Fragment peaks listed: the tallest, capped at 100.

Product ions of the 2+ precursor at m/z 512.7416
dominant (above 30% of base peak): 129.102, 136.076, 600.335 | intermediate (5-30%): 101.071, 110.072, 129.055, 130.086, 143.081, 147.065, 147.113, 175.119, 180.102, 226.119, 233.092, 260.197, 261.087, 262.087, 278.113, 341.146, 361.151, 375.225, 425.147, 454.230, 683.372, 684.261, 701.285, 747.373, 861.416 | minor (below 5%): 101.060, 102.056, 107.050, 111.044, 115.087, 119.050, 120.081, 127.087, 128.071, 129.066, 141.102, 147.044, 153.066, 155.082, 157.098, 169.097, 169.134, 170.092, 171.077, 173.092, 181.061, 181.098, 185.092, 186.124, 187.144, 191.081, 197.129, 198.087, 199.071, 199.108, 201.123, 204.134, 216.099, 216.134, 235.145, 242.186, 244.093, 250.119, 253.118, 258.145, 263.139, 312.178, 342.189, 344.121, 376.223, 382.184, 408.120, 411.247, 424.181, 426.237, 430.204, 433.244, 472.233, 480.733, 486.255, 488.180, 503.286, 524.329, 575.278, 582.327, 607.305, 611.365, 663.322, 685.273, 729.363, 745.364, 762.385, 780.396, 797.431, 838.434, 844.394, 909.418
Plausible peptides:
  YNM(+15.99)PQDLK [99%]
Theoretical neutral mass: 1023.4695 Da
Cleavages seen: 7 of 7
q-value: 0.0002
Source protein: RNA helicase (l(2)37Cb, Q9VIZ3)
Position in protein: 151-158
Residues whose order the peaks leave open: none
Fragment matches:
m/z 101.071: imm Q
m/z 129.102: y1-H2O
m/z 130.086: y1-NH3
m/z 136.076: imm Y
m/z 147.113: y1
m/z 216.099: int(QD-CO)
m/z 226.119: int(PQ)
m/z 242.186: y2-H2O
m/z 244.093: int(QD)
m/z 250.119: a2
m/z 260.197: y2
m/z 261.087: b2-NH3
m/z 262.087: int(NM(+15.99))
m/z 278.113: b2
m/z 341.146: int(PQD)
m/z 361.151: b3-CH4SO
m/z 375.225: y3
m/z 408.120: b3-NH3
m/z 425.147: b3
m/z 454.230: int(PQDL)
m/z 486.255: y4-NH3
m/z 488.180: int(M(+15.99)PQD)
m/z 503.286: y4
m/z 582.327: y5-H2O
m/z 600.335: y5
m/z 683.372: y6-CH4SO
m/z 701.285: b6-CH4SO
m/z 729.363: y6-H2O
m/z 747.373: y6
m/z 844.394: y7-NH3
m/z 861.416: y7

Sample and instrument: The sample was sourced from Drosophila melanogaster. The proteins underwent trypsin digestion. The fragmentation method was HCD, and the measurements were made on Q Exactive.